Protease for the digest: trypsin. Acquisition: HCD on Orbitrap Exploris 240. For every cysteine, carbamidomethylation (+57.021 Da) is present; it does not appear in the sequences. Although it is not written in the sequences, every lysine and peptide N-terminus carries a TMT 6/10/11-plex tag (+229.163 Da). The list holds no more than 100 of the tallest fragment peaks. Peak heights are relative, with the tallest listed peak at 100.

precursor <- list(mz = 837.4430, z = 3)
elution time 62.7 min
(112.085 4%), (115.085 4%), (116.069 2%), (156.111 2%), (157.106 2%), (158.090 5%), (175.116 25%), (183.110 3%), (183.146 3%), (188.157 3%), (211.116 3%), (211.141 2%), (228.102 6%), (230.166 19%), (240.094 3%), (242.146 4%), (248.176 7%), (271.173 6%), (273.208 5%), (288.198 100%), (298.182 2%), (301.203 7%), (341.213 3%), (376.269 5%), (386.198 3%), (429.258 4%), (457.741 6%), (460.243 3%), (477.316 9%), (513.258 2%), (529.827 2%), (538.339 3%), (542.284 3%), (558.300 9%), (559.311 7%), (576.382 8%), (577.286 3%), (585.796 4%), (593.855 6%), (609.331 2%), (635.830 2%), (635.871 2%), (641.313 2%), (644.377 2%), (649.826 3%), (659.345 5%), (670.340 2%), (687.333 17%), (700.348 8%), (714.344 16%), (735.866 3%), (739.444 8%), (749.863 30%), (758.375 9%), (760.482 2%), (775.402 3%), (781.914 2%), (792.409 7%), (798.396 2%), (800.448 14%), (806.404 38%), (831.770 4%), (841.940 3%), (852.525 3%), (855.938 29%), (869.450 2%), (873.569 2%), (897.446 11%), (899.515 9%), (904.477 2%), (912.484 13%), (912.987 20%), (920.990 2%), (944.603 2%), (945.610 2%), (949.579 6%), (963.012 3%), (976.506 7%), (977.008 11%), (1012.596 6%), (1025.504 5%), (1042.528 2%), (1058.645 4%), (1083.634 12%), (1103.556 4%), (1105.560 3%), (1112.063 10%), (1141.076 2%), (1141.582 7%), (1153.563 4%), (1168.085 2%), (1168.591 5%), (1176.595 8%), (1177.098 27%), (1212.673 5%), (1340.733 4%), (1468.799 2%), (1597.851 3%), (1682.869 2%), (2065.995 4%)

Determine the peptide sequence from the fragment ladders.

Converting the precursor at m/z 837.4430 (3+) to neutral mass gives 2509.307 Da.

y ladder, read from the C-terminal end, beginning with water plus a proton (19.018):
y1 175.116: +156.098 = R
y2 288.198: +113.082 = L/I
y4 460.243: +172.045 = a gap that could be D + G
y5 559.311: +99.068 = V
y7 800.448: +241.137 = a gap that could be L/I + Q
y8 899.515: +99.067 = V
y9 1012.596: +113.081 = L/I
y10 1083.634: +71.038 = A
y11 1212.673: +129.039 = E
y12 1340.733: +128.060 = Q
y13 1468.799: +128.066 = Q
What is left from the last y ion to MH+: 1041.52 = an unassigned stretch

Reading the b ions from the N-terminus, with a proton (1.007) as the start:
b1 301.203: +300.196 = A with the terminal +229.16
b2 429.258: +128.055 = Q
b3 558.300: +129.042 = E
b4 687.333: +129.033 = E
b5 758.375: +71.042 = A
b7 1042.528: +284.153 = a gap that could be Q + R

Partial sequence: AQEEA[284.153]QQEALV[241.137]V[172.045]LR. L is written for L/I.

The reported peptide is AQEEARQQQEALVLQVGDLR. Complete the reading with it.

284.153 Da is RQ, whose residues add up to 284.160.
241.137 Da is LQ, whose residues add up to 241.143.
172.045 Da is GD, whose residues add up to 172.048.
Total: 2509.345 Da calculated, 2509.307 Da from the precursor.

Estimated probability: 99%
What each peak is: 175.116 y1, 288.198 y2, 460.243 y4, 559.311 y5, 800.448 y7, 899.515 y8, 1012.596 y9, 1083.634 y10, 1212.673 y11, 1340.733 y12, 1468.799 y13, 977.008 y17^2, 1105.560 y19^2, 301.203 b1, 429.258 b2, 558.300 b3, 687.333 b4, 758.375 b5, 457.741 b6^2, 1042.528 b7, 585.796 b8^2, 649.826 b9^2, 714.344 b10^2, 749.863 b11^2, 806.404 b12^2, 855.938 b13^2, 912.484 b14^2, 976.506 b15^2, 1112.063 b18^2, 157.106 y1-18, 158.090 y1-17, 271.173 y2-17, 386.198 y3-17, 542.284 y5-17, 670.340 y6-17, 897.446 b6-17, 1025.504 b7-17, 513.258 b7-17^2, 1153.563 b8-17, 577.286 b8-17^2, 641.313 b9-17^2, 1103.556 b18-17^2, 273.208 a1, 659.345 a4, 831.770 parent-17^3, 242.146 internal-LQ, 341.213 internal-VLQ, 112.085 imm R-17, 230.166 whole tag, 912.987 b14^2 13C